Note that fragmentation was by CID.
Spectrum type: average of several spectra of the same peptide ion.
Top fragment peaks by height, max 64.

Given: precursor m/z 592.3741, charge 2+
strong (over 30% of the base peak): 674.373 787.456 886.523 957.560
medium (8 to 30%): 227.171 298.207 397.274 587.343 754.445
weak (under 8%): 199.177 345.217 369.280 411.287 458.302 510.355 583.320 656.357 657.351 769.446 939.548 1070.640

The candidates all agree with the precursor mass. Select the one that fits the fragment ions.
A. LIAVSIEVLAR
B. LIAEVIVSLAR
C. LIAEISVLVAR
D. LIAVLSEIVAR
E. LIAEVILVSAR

D (LIAVLSEIVAR).

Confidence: high, 99%
Fragment annotation: {"a2": 199.18, "b2": 227.17, "b3": 298.21, "y3": 345.22, "a4": 369.28, "b4": 397.27, "y4": 458.30, "b5": 510.36, "y5": 587.34, "y6-H2O": 656.36, "y6-NH3": 657.35, "y6": 674.37, "y7-H2O": 769.45, "y7": 787.46, "y8": 886.52, "y9-H2O": 939.55, "y9": 957.56, "y10": 1070.64}